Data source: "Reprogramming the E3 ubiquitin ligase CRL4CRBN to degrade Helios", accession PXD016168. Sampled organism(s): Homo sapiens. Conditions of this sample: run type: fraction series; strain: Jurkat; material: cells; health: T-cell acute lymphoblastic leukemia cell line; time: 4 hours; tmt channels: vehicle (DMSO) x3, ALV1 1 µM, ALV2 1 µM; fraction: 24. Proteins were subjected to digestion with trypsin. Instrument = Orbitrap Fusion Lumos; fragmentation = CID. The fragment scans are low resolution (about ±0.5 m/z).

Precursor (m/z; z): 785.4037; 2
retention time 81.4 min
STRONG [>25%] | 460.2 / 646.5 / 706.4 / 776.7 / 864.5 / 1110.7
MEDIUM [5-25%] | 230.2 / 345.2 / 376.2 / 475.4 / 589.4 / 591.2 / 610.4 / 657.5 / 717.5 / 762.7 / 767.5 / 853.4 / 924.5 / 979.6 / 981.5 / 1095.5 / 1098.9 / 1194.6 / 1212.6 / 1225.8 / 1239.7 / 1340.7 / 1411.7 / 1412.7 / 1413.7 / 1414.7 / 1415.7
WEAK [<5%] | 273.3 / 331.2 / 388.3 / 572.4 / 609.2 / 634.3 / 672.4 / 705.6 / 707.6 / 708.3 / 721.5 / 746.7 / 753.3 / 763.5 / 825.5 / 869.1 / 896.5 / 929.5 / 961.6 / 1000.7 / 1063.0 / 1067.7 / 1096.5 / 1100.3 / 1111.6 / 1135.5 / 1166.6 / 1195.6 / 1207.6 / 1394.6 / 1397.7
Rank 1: (tmt)-DDMDFAGNVK(tmt) [99%]
Elemental formula: C62[13C]8H110N14[15N]2O22S | Theoretical neutral mass: 1568.7910 Da | Precursor mass error: +1.2 ppm | Bonds covered: 9 of 9 | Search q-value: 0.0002 | Protein's organism: Homo sapiens | Observed mass: 1568.793 Da | Order not shown by the fragments: none
Explained peaks: 345.2 (b1), 376.2 (y1), 460.2 (b2), 475.4 (y2), 572.4 (y3-NH3), 589.4 (y3), 591.2 (b3), 646.5 (y4), 706.4 (b4), 707.6 (b4 isotope), 717.5 (y5), 776.7 (precursor-H2O++), 825.5 (a5), 853.4 (b5), 864.5 (y6), 896.5 (a6), 924.5 (b6), 961.6 (y7-H2O), 979.6 (y7), 981.5 (b7), 1095.5 (b8), 1096.5 (b8 isotope), 1110.7 (y8), 1111.6 (y8 isotope), 1166.6 (a9), 1194.6 (b9), 1195.6 (b9 isotope), 1207.6 (y9-H2O), 1225.8 (y9)